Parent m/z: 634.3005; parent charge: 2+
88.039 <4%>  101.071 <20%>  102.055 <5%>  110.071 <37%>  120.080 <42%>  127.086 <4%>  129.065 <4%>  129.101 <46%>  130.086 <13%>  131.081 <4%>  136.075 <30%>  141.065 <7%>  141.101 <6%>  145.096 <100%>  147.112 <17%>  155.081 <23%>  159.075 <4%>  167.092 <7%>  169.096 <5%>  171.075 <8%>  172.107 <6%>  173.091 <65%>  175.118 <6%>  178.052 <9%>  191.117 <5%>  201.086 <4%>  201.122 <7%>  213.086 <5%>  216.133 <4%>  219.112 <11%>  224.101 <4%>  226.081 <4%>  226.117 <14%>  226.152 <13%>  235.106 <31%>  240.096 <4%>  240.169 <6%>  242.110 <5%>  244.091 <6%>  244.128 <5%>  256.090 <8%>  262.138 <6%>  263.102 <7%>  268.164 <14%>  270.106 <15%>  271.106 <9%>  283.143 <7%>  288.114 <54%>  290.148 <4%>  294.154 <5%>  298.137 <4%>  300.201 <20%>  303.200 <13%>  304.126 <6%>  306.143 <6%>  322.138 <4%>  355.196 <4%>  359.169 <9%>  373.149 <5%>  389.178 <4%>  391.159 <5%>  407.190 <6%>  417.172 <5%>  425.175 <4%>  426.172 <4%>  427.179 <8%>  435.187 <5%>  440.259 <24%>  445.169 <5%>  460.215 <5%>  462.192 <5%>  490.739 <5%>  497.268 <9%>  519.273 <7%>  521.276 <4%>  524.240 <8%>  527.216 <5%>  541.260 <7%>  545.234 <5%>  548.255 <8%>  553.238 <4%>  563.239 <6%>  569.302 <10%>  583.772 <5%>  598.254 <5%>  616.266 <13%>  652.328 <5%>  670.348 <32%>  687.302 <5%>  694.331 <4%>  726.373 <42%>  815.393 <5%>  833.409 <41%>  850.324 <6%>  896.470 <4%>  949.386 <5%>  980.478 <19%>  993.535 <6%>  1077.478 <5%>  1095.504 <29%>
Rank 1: TADFYTEHGVK
Conf.: firm
PTMs: none
Calculated monoisotopic mass: 1266.5881 Da
Explained intensity: 60%
Cleavages seen: 9 of 10
Source protein: Multifunctional protein CAD (CAD, P27708)
Location: 1348-1358
Organism: Homo sapiens
Measured neutral mass: 1266.586 Da
Order not shown by the fragments: G9-V10
What each peak is:
145.10 a2
173.09 b2
288.11 b3
129.10 y1-H2O
120.08 imm(F)
833.41 y7
110.07 imm(H)
670.35 y6
235.11 internal DF-CO
136.08 imm(Y)
1095.50 y9
440.26 y4
155.08 b2-H2O
980.48 y8
147.11 y1
270.11 b3-H2O
303.20 y3
130.09 y1-NH3
569.30 y5
548.26 y9++
263.10 internal DF
407.19 a4
583.77 y10++
490.74 y8++
598.25 b5
652.33 y6-H2O
815.39 y7-H2O
435.19 b4
294.15 internal HGV
417.17 b4-H2O
102.06 imm(E)
425.18 internal TEHG
88.04 imm(D)

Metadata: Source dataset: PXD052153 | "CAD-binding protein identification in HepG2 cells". Derived from Homo sapiens. Anti-FLAG M2 agarose pull-down of FLAG-CAD from HepG2 cells, washed in ammonium bicarbonate, on-bead DTT/IAA reduction-alkylation and trypsin digestion, C18 cleanup; LC-MS/MS on Q Exactive. Sample conditions: strain: HepG2; material: cell lysate; genotype: stable expression of FLAG-tagged CAD; treatment: pull-down with bait FLAG-CAD; extract: anti-FLAG M2 affinity purification, on-bead tryptic digest. Digest: trypsin. The measurements used Q Exactive as the mass spectrometer and HCD for fragmentation.